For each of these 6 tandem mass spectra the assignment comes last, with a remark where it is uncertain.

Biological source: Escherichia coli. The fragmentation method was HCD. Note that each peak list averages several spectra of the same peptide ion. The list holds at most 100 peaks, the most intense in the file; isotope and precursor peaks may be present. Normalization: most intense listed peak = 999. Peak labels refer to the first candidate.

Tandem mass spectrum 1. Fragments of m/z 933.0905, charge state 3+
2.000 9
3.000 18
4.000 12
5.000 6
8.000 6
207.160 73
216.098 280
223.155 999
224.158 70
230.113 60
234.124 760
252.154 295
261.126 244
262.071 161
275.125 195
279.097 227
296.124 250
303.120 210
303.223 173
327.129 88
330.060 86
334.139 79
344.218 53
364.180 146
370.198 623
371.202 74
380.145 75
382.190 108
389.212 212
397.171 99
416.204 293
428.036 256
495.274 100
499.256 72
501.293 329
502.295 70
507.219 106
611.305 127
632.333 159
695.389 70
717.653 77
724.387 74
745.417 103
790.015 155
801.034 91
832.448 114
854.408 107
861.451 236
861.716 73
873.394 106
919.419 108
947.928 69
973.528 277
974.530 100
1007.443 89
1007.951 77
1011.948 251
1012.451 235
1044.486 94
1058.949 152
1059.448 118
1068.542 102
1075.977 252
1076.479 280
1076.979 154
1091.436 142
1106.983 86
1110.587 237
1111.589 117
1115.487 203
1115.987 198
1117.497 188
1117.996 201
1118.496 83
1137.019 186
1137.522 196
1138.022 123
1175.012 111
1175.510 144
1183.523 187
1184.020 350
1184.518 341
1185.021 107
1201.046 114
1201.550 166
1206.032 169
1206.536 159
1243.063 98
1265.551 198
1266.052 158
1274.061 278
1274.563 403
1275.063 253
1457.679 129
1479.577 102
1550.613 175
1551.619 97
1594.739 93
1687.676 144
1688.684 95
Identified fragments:
* 296.124 = y2 +NY
* 397.171 = y3 +T
* 1091.436 = y10
* 1479.577 = y13 +C(cam)VE
* 1550.613 = y14 +A
* 1687.676 = y15 +H
* 1274.061 = y22^2
* 501.293 = b4
* 632.333 = b5 +M
* 745.417 = b6 +L
* 973.528 = b8 +DI
* 1110.587 = b9 +H
* 1137.019 = b20^2
* 1201.046 = b21^2 +Q
* 279.097 = y2-NH3
* 380.145 = y3-NH3
* 507.219 = y4-H2O
* 1265.551 = y22-NH3^2
* 370.198 = b3-H2O
* 1243.063 = b22-NH3^2
* 223.155 = a2
* 382.190 = internal HIM
* 495.274 = internal HIML
* 224.158 = a2+i
* 371.202 = b3-H2O+i
* 502.295 = b4+i
* 974.530 = b8+i
* 1111.589 = b9+i
* 1137.522 = b20^2+i
* 1138.022 = b20^2+2i
* 1201.550 = b21^2+i
* 1266.052 = y22-NH3^2+i
* 1274.563 = y22^2+i
* 1275.063 = y22^2+2i
* 1551.619 = y14+i
* 1688.684 = y15+i
First choice: LHHIMLDIHHAC(cam)VEHGGEGEQTNY
P(correct): 99%
Also possible: none
Elemental formula: C119H177N37O38S2
Theoretical neutral mass: 2796.2497 Da
Bond coverage: 12 of 23

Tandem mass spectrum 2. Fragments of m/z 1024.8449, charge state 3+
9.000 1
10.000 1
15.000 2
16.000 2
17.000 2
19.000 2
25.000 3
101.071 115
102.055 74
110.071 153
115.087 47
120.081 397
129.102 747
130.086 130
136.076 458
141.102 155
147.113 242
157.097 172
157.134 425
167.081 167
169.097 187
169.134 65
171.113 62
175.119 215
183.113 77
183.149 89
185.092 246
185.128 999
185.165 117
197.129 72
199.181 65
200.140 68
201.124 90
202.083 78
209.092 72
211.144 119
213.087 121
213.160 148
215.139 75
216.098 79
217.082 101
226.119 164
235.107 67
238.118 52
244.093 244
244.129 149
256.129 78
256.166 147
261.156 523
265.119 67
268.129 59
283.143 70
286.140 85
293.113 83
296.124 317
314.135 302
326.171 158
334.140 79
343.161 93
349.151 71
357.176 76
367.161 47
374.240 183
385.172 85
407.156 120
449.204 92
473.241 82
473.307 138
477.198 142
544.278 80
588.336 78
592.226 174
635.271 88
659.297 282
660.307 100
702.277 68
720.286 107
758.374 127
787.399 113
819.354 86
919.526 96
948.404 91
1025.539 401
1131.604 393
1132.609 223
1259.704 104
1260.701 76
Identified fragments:
* 147.113 = y1 +K
* 261.156 = y2 +N
* 374.240 = y3 +I
* 473.307 = y4 +V
* 588.336 = y5 +D
* 919.526 = y8 +LFA
* 1131.604 = y10 +PD
* 1259.704 = y11 +K
* 185.128 = b2 +LA
* 256.166 = b3 +A
* 129.102 = y1-H2O
* 130.086 = y1-NH3
* 244.129 = y2-NH3
* 157.134 = a2
* 238.118 = internal APS-H2O
* 256.129 = internal APS
* 286.140 = internal ADV
* 296.124 = internal PSE-H2O
* 314.135 = internal PSE
* 326.171 = internal PDL
* 334.140 = internal FAD
* 343.161 = internal N(deam)QV
* 349.151 = internal FSN
* 357.176 = internal QVE
* 385.172 = internal APSE
* 407.156 = internal YN(deam)Q
* 473.241 = internal PDLF
* 477.198 = internal PSEY
* 544.278 = internal PDLFA
* 592.226 = internal PSEYN(deam)
* 659.297 = internal PDLFAD
* 720.286 = internal PSEYN(deam)Q
* 101.071 = immonium Q
* 102.055 = immonium E
* 120.081 = immonium F
* 136.076 = immonium Y
* 660.307 = internal PDLFAD+i
* 1132.609 = y10+i
* 1260.701 = y11+i
First choice: LAAPSEYN(deam)QVEYFSNVKPDLFADVINK
P(correct): 45%
Also possible: LAAPSEYNQVEYFSN(deam)VKPDLFADVINK (confidence 40%)
The peaks do not settle the modification site.

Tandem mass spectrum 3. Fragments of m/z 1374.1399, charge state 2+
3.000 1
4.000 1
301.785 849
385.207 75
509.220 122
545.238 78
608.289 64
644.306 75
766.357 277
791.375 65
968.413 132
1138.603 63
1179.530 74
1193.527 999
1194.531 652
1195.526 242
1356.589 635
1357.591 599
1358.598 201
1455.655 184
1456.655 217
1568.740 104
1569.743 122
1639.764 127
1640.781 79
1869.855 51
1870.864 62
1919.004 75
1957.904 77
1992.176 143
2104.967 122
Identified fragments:
* 509.220 = y4
* 608.289 = y5 +V
* 766.357 = y7 +GT
* 968.413 = y9 +SD
* 1193.527 = y11 +PQ
* 1356.589 = y12 +Y
* 1455.655 = y13 +V
* 1568.740 = y14 +L
* 1639.764 = y15 +A
* 1869.855 = y17 +TE
* 385.207 = b4
* 545.238 = b5 +C(cam)
* 644.306 = b6 +V
* 791.375 = b7 +F
* 1179.530 = b11
* 1194.531 = y11+i
* 1195.526 = y11+2i
* 1357.591 = y12+i
* 1358.598 = y12+2i
* 1456.655 = y13+i
* 1569.743 = y14+i
* 1640.781 = y15+i
* 1870.864 = y17+i
First choice: LGVDC(cam)VFSTEALVYPQSDGTVC(cam)AMK
P(correct): 99%
Also possible: none
Elemental formula: C118H187N29O40S3
Theoretical neutral mass: 2746.2652 Da
Bond coverage: 14 of 24

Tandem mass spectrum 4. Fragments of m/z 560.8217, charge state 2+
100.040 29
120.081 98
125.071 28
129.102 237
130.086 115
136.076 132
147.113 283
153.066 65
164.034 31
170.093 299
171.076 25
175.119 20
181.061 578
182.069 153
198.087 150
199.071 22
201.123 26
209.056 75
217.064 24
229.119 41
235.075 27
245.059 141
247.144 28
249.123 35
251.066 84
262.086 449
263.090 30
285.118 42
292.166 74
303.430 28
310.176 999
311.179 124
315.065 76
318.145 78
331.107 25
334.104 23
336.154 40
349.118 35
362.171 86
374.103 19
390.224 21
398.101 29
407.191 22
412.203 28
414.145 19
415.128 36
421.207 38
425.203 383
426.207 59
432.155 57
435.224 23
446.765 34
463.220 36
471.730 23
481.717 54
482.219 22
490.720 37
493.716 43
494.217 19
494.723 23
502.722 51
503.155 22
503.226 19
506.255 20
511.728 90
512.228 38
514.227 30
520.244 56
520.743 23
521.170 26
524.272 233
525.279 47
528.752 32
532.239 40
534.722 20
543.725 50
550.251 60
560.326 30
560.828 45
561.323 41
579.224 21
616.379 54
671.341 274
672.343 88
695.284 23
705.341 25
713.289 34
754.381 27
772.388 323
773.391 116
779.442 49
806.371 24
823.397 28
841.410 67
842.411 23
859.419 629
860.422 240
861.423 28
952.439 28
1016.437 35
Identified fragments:
* 147.113 = y1 +K
* 616.379 = y6
* 779.442 = y7 +Y
* 390.224 = y7^2
* 446.765 = y8^2 +L
* 229.119 = b2 +LD
* 129.102 = y1-H2O
* 130.086 = y1-NH3
* 201.123 = a2
* 560.828 = p^2
* 136.076 = immonium Y
* 561.323 = p^2+i
First choice: LDLYGKVNAK
P(correct): 90%
Also possible: none
Elemental formula: C51H85N13O15
Theoretical neutral mass: 1119.6288 Da
Bond coverage: 4 of 9

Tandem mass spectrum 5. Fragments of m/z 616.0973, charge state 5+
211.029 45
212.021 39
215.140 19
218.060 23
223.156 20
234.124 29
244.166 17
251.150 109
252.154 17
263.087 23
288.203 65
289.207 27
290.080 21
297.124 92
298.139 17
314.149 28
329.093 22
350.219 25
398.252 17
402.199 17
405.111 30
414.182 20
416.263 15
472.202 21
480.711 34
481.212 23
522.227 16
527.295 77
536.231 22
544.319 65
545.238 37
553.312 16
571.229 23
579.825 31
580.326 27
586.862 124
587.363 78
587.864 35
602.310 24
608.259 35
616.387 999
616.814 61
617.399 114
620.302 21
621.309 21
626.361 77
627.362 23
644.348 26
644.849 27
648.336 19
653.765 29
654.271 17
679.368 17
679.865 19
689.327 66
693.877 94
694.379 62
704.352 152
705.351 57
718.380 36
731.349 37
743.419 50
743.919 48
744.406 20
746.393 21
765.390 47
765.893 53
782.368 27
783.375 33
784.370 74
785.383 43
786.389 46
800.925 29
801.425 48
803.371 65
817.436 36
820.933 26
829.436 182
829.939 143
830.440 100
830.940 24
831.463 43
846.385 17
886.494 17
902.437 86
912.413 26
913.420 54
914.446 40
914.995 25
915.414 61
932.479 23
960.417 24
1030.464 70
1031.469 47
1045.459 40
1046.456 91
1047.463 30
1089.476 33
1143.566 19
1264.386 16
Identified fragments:
* 579.825 = y9^2
* 644.348 = y10^2 +E
* 693.877 = y11^2 +V
* 743.419 = y12^2 +V
* 800.925 = y13^2 +D
* 829.436 = y14^2 +G
* 553.312 = y14^3
* 251.150 = b2 +LH
* 350.219 = b3 +V
* 602.310 = b5 +HD
* 731.349 = b6 +E
* 846.385 = b7 +N(deam)
* 960.417 = b8 +N
* 480.711 = b8^2
* 1089.476 = b9 +E
* 545.238 = b9^2
* 653.765 = b11^2 +C(cam)G
* 820.933 = y14-NH3^2
* 472.202 = b8-NH3^2
* 536.231 = b9-H2O^2
* 223.156 = a2
* 481.212 = internal VHDE
* 252.154 = b2+i
* 580.326 = y9^2+i
* 644.849 = y10^2+i
* 654.271 = b11^2+i
* 694.379 = y11^2+i
* 743.919 = y12^2+i
* 801.425 = y13^2+i
* 829.939 = y14^2+i
* 830.440 = y14^2+2i
* 830.940 = y14^2+3i
First choice: LHVHDEN(deam)NEC(cam)GIGDVVEIREC(cam)RPLSK
P(correct): 85%
Also possible: LHVHDENN(deam)EC(cam)GIGDVVEIREC(cam)RPLSK (confidence 15%)
The peaks do not settle the modification site.
Elemental formula: C127H206N40O45S2
Theoretical neutral mass: 3075.4502 Da
Bond coverage: 14 of 25

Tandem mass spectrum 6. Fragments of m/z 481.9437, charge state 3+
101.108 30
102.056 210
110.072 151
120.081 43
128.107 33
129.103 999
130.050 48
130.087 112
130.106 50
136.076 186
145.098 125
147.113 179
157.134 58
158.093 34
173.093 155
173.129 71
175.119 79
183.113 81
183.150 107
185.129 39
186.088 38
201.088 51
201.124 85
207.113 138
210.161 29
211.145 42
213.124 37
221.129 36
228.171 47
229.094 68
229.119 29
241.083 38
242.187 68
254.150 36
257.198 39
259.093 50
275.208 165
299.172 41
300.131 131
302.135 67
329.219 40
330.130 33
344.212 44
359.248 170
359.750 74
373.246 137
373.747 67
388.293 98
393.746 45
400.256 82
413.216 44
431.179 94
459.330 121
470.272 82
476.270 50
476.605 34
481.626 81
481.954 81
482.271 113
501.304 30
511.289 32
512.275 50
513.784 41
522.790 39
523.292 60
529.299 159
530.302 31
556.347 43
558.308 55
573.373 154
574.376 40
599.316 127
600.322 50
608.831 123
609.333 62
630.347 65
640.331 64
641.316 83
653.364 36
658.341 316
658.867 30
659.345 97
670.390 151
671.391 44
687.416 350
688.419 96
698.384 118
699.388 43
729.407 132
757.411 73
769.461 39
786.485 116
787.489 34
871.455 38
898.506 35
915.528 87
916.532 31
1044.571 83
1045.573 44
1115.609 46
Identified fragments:
* 147.113 = y1 +K
* 275.208 = y2 +K
* 388.293 = y3 +L
* 459.330 = y4 +A
* 573.373 = y5 +N
* 687.416 = y6 +N
* 344.212 = y6^2
* 786.485 = y7 +V
* 393.746 = y7^2
* 915.528 = y8 +E
* 1044.571 = y9 +E
* 522.790 = y9^2
* 1115.609 = y10 +A
* 558.308 = y10^2
* 608.831 = y11^2 +T
* 228.171 = b2 +KV
* 329.219 = b3 +T
* 400.256 = b4 +A
* 529.299 = b5 +E
* 658.341 = b6 +E
* 757.411 = b7 +V
* 871.455 = b8 +N
* 129.103 = y1-H2O
* 130.087 = y1-NH3
* 257.198 = y2-H2O
* 556.347 = y5-NH3
* 670.390 = y6-NH3
* 769.461 = y7-NH3
* 898.506 = y8-NH3
* 513.784 = y9-H2O^2
* 210.161 = b2-H2O
* 211.145 = b2-NH3
* 511.289 = b5-H2O
* 512.275 = b5-NH3
* 640.331 = b6-H2O
* 641.316 = b6-NH3
* 101.108 = a1
* 501.304 = a5
* 630.347 = a6
* 729.407 = a7
* 476.270 = p-NH3^3
* 145.098 = internal TA-CO
* 157.134 = internal AL-CO
* 158.093 = internal NA-CO
* 173.093 = internal TA
* 173.129 = internal VT-CO
* 183.113 = internal VT-H2O
* 185.129 = internal AL
* 186.088 = internal NA
* 201.088 = internal AE
* 201.124 = internal VT
* 229.094 = internal NN
* 229.119 = internal EV
* 241.083 = internal EE-H2O
* 242.187 = internal LK
* 259.093 = internal EE
* 299.172 = internal NAL
* 300.131 = internal NNA
* 302.135 = internal TAE
* 330.130 = internal AEE
* 413.216 = internal NNAL
* 431.179 = internal TAEE
* 102.056 = immonium E
* 130.106 = y1-H2O+i
* 476.605 = p-NH3^3+i
* 530.302 = b5+i
* 574.376 = y5+i
* 609.333 = y11^2+i
* 659.345 = b6+i
* 671.391 = y6-NH3+i
* 688.419 = y6+i
* 787.489 = y7+i
* 916.532 = y8+i
* 1045.573 = y9+i
First choice: KVTAEEVNNALKK
P(correct): 99%
Also possible: none
Elemental formula: C62H110N18O21
Theoretical neutral mass: 1442.8093 Da
Bond coverage: 11 of 12